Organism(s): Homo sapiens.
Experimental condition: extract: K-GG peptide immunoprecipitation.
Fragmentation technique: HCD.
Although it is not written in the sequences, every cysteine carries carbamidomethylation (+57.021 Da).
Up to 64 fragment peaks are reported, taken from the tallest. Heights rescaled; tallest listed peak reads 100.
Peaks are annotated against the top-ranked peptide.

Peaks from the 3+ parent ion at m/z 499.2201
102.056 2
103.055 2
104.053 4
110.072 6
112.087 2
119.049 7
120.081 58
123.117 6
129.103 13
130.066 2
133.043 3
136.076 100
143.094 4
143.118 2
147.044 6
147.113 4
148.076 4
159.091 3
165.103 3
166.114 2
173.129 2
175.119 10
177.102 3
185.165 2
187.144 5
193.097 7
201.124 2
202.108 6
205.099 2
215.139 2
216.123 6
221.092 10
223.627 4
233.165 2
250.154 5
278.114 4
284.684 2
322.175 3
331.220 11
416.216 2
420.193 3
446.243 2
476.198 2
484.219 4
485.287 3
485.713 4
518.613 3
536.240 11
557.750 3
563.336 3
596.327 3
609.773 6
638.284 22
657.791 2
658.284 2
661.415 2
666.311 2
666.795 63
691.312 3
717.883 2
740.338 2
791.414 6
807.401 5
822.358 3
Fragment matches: 104.053 imm(M) | 112.087 imm(R-NH3) | 120.081 imm(F) | 136.076 imm(Y) | 166.114 y2(2+) | 175.119 y1 | 177.102 int. GF-CO | 193.097 a2 | 205.099 int. GF | 221.092 b2 | 223.627 y3(2+) | 278.114 b3 | 331.220 y2 | 420.193 y6(2+) | 446.243 y3 | 485.713 y7(2+) | 536.240 y8(2+) | 609.773 y9(2+) | 638.284 y10(2+) | 657.791 y11-H2O(2+) | 658.284 y11-NH3(2+) | 666.795 y11(2+) | 691.312 y5-NH3 | 822.358 y6-NH3
First choice: YGGFTMMFDDRR [99%]
PTMs: none; Theoretical neutral mass: 1494.6384 Da; Mass error: +0.0 ppm; Intensity explained: 69%; Backbone bonds with an ion: 9 of 11; From protein: Heterogeneous nuclear ribonucleoprotein K (HNRNPK, P61978); Position in protein: 236-247; Species: Homo sapiens